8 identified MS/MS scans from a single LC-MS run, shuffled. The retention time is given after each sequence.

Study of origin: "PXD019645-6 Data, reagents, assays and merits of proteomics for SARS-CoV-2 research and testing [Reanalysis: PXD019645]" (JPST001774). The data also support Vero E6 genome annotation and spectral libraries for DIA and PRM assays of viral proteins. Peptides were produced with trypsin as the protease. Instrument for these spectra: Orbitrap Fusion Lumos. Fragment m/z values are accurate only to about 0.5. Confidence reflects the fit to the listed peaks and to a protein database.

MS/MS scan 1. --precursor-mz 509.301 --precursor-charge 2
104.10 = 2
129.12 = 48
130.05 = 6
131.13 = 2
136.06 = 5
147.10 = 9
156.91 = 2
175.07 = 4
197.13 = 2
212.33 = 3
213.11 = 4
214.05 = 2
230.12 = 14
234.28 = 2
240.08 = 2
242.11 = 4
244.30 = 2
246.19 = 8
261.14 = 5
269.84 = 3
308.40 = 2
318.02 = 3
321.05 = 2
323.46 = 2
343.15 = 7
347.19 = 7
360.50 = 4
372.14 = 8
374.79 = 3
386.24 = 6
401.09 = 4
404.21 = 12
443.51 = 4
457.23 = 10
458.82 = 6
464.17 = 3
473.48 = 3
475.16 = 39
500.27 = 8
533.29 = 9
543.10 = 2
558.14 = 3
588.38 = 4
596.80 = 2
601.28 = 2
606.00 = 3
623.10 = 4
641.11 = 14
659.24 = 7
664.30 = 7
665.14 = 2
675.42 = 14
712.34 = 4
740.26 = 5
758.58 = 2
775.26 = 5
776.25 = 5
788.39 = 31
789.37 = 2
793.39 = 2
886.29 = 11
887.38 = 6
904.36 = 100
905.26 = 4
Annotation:
* 147.10 = y1
* 321.05 = y3
* 475.16 = y5
* 588.38 = y6
* 675.42 = y7
* 788.39 = y8
* 458.82 = y9^2
* 230.12 = b2
* 343.15 = b3
* 129.12 = y1-H2O
* 457.23 = y5-H2O
* 213.11 = b2-NH3
* 500.27 = precursor-H2O^2
* 789.37 = y8 isotope
Call: TKLSLPGSSK [99%]
Retention time: 5.3 min

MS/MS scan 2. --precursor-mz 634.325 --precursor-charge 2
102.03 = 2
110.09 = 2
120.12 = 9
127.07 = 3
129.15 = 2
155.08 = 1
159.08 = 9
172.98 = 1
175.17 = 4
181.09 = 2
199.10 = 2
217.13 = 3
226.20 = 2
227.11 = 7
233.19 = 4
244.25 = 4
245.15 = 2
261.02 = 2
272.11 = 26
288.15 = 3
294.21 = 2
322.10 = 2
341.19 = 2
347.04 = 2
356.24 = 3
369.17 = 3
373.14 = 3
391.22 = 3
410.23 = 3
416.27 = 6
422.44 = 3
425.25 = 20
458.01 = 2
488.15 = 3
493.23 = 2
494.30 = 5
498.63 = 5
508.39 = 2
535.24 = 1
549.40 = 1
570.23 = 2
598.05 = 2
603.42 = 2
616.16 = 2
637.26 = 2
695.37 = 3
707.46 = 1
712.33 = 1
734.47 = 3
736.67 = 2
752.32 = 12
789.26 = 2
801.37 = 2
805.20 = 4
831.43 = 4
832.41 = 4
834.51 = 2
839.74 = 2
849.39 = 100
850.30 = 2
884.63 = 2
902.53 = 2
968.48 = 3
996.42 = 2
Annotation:
* 175.17 = y1
* 494.30 = y4
* 695.37 = y6
* 752.32 = y7
* 849.39 = y8
* 425.25 = y8^2
* 159.08 = b2
* 272.11 = b3
* 831.43 = y8-H2O
* 832.41 = y8-NH3
* 244.25 = a3
* 391.22 = a4
* 120.12 = Imm-F
* 850.30 = y8 isotope
Call: TGLFPGSNATFR [99%]
Retention time: 10.7 min

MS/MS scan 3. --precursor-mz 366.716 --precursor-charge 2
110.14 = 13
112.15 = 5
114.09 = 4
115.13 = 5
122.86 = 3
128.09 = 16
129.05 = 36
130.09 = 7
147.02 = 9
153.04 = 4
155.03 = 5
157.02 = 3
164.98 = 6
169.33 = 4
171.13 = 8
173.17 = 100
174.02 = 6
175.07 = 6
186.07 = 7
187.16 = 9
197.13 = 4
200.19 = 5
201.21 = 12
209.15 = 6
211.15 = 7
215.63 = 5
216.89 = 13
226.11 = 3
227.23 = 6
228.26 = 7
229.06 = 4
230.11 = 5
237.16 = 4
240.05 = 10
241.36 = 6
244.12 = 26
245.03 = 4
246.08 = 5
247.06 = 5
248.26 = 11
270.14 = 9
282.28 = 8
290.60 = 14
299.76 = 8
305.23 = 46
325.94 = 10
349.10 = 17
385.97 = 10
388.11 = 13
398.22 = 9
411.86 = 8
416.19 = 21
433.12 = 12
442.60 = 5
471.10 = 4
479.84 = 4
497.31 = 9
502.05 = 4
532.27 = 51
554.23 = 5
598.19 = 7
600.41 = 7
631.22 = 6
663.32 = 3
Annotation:
* 147.02 = y1
* 248.26 = y2
* 305.23 = y3
* 433.12 = y4
* 532.27 = y5
* 201.21 = b2
* 129.05 = y1-H2O
* 230.11 = y2-H2O
* 416.19 = y4-NH3
* 282.28 = b3-H2O
* 173.17 = a2
Call: TVVQGTK [98%]
Retention time: 2.7 min

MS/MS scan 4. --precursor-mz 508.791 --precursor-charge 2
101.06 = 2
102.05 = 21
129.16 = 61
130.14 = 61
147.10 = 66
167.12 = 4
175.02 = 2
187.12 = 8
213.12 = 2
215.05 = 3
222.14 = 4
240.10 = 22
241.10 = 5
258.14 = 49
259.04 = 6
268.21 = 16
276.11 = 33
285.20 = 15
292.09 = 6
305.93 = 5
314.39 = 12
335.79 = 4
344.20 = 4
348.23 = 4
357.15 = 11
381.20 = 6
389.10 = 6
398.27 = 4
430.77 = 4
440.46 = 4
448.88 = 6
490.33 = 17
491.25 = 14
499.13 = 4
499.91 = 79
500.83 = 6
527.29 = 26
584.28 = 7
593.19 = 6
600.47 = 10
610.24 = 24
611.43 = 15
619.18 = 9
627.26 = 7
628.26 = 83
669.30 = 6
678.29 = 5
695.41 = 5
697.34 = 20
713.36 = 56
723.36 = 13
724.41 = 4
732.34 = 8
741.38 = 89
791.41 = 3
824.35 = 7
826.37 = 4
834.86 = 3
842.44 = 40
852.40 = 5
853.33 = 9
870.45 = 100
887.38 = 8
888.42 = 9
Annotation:
* 147.10 = y1
* 276.11 = y2
* 389.10 = y3
* 490.33 = y4
* 619.18 = y5
* 732.34 = y6
* 888.42 = y7
* 285.20 = b2
* 398.27 = b3
* 527.29 = b4
* 628.26 = b5
* 741.38 = b6
* 870.45 = b7
* 129.16 = y1-H2O
* 258.14 = y2-H2O
* 268.21 = b2-NH3
* 381.20 = b3-NH3
* 610.24 = b5-H2O
* 723.36 = b6-H2O
* 852.40 = b7-H2O
* 853.33 = b7-NH3
* 101.06 = a1
* 499.91 = precursor-H2O^2
Call: QRIETLEK [98%]
Retention time: 3.8 min

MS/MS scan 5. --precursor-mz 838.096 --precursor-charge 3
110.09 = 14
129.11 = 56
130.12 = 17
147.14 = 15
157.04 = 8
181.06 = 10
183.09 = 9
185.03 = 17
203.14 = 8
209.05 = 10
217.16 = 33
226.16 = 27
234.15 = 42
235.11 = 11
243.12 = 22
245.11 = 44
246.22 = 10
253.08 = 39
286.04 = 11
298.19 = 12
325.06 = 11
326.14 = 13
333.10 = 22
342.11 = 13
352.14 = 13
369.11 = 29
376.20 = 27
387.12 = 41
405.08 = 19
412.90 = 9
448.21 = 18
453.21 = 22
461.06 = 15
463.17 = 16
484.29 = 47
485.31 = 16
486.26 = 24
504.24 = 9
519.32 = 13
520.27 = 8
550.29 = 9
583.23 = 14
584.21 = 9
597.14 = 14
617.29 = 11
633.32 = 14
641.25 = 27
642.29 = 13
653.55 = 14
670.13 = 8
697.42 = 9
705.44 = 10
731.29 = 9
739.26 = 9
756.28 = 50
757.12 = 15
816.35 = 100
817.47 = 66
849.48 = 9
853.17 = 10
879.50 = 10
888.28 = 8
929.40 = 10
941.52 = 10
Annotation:
* 147.14 = y1
* 234.15 = y2
* 333.10 = y3
* 448.21 = y4
* 519.32 = y5
* 816.35 = y8
* 929.40 = y9
* 405.08 = b4
* 504.24 = b5
* 641.25 = b6
* 756.28 = b7
* 653.55 = b12^2
* 129.11 = y1-H2O
* 185.03 = b2-H2O
* 286.04 = b3-H2O
* 387.12 = b4-H2O
* 203.14 = b2 or b4^2
* 110.09 = Imm-H
* 642.29 = b6 isotope
* 757.12 = b7 isotope
* 817.47 = y8 isotope
Call: DSTTVHDPINKPFMLPSLADVSK [99%]
Retention time: 12.8 min

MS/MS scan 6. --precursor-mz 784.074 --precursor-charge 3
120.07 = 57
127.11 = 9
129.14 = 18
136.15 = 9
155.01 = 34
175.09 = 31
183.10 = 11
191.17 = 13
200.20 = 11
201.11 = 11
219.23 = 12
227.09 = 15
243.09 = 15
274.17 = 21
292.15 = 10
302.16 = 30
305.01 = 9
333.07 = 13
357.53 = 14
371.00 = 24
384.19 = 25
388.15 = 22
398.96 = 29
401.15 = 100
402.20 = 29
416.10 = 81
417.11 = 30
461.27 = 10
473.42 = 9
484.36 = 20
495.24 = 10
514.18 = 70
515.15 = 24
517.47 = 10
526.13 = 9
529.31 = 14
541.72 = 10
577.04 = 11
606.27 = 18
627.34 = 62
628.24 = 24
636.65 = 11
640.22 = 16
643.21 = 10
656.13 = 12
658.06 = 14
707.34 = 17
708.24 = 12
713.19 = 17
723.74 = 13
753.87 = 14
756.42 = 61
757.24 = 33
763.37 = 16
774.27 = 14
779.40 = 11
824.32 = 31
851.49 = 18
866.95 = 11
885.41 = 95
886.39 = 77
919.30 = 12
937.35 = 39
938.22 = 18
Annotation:
* 175.09 = y1
* 401.15 = y3
* 201.11 = y3^2
* 514.18 = y4
* 627.34 = y5
* 756.42 = y6
* 885.41 = y7
* 707.34 = y12^2
* 292.15 = b2
* 606.27 = b5
* 824.32 = b7
* 937.35 = b8 or y16^2
* 120.07 = Imm-F
* 402.20 = y3 isotope
* 515.15 = y4 isotope
* 628.24 = y5 isotope
* 757.24 = y6 isotope
Call: YKGQEAFIPGFNIEELLPER [99%]
Retention time: 15.8 min

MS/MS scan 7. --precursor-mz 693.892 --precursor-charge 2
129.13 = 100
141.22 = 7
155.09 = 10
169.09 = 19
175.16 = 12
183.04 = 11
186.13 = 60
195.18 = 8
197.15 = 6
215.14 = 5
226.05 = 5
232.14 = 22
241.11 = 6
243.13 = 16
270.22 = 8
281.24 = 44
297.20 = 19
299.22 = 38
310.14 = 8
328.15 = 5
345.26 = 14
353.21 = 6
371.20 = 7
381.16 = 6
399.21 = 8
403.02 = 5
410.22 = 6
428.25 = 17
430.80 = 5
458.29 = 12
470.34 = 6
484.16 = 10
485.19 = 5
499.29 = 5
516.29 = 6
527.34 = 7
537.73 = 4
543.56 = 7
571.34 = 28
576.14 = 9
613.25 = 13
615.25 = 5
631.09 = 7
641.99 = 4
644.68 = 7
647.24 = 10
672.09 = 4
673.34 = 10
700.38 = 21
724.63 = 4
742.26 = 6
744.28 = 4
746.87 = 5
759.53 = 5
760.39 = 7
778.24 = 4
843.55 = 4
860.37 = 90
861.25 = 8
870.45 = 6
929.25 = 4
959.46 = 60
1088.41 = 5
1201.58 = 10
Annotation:
* 175.16 = y1
* 232.14 = y2
* 345.26 = y3
* 458.29 = y4
* 571.34 = y5
* 700.38 = y6
* 860.37 = y7
* 430.80 = y7^2
* 959.46 = y8
* 1201.58 = y10
* 186.13 = b2
* 299.22 = b3
* 428.25 = b4
* 527.34 = b5
* 215.14 = y2-NH3
* 328.15 = y3-NH3
* 169.09 = b2-NH3
* 281.24 = b3-H2O
* 410.22 = b4-H2O
* 499.29 = a5
* 861.25 = y7 isotope
Call: GKLEVC[Carbamidomethyl]ELLLGR [99%]
Retention time: 11.6 min

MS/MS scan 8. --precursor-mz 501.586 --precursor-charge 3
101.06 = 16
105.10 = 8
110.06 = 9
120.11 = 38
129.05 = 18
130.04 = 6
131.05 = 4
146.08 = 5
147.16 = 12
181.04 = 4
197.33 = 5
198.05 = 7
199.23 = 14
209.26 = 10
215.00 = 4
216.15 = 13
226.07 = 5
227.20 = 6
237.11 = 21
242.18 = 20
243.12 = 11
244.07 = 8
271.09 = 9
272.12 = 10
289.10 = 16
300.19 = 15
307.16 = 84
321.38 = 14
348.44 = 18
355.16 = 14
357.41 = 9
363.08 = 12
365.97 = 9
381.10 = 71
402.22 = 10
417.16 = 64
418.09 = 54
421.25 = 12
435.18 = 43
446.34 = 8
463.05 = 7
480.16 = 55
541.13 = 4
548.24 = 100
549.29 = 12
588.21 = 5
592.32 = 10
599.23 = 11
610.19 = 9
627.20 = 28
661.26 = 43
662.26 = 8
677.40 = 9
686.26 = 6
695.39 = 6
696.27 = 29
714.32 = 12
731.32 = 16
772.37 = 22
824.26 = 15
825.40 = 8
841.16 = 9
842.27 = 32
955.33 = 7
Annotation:
* 147.16 = y1
* 307.16 = y2
* 435.18 = y3
* 548.24 = y4
* 661.26 = y5
* 381.10 = b3
* 480.16 = b4
* 627.20 = b5
* 714.32 = b6
* 842.27 = b7
* 955.33 = b8
* 129.05 = y1-H2O
* 289.10 = y2-H2O
* 417.16 = y3-H2O
* 772.37 = y6-NH3
* 226.07 = b2-H2O
* 363.08 = b3-H2O
* 463.05 = b4-NH3
* 610.19 = b5-NH3
* 696.27 = b6-H2O
* 599.23 = a5 or b10^2
* 110.06 = Imm-H
* 120.11 = Imm-F
* 549.29 = y4 isotope
* 662.26 = y5 isotope
Call: NEHVFSQLLQC[Carbamidomethyl]K [99%]
Retention time: 8.9 min